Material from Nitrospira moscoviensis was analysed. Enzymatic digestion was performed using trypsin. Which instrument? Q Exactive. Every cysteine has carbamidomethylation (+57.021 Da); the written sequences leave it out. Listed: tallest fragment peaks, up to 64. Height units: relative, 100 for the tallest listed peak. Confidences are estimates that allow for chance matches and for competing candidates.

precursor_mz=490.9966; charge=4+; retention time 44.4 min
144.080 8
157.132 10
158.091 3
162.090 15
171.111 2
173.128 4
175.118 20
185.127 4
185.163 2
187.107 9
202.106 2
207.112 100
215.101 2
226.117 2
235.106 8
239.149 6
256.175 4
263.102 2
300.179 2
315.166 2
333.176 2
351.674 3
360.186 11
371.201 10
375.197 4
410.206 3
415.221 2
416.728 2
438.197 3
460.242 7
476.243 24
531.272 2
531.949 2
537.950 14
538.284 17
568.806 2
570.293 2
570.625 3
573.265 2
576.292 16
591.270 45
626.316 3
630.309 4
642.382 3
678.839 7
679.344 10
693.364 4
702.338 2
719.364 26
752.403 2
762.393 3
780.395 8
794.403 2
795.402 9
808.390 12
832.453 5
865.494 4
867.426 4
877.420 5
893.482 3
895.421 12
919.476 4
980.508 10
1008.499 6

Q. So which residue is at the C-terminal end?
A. Arginine (R)

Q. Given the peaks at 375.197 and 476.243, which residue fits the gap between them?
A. A residue mass of 101.048, that of threonine (T), matches the observed gap of 101.046.

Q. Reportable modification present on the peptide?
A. Nope.

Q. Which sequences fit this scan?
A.
* SFDVRPPGGESLKDTAER (0.99)

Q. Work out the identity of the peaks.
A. {"158.091": "y1-17", "175.118": "y1", "187.107": "internal-DV-28", "207.112": "a2", "215.101": "internal-DV", "235.106": "b2", "256.175": "internal-VR", "263.102": "internal-FD", "351.674": "y6-17(2+)", "360.186": "y6(2+)", "371.201": "internal-DVR", "375.197": "y3", "416.728": "y7(2+)", "438.197": "internal-PPGGE", "460.242": "y8(2+)", "476.243": "y4", "537.950": "y15(3+)", "538.284": "y15(3+) M+1", "573.265": "y5-18", "576.292": "y16(3+)", "591.270": "y5", "630.309": "y12(2+)", "678.839": "y13(2+)", "679.344": "y13(2+) M+1", "702.338": "y6-17", "719.364": "y6", "832.453": "y7", "919.476": "y8"}

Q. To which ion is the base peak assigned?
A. The peak at m/z 207.112 is assigned to a2, which represents the first 2 residues (SF), charge 1+, minus CO.

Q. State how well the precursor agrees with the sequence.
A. m/z (calc) = 490.9985; error = -3.9 ppm.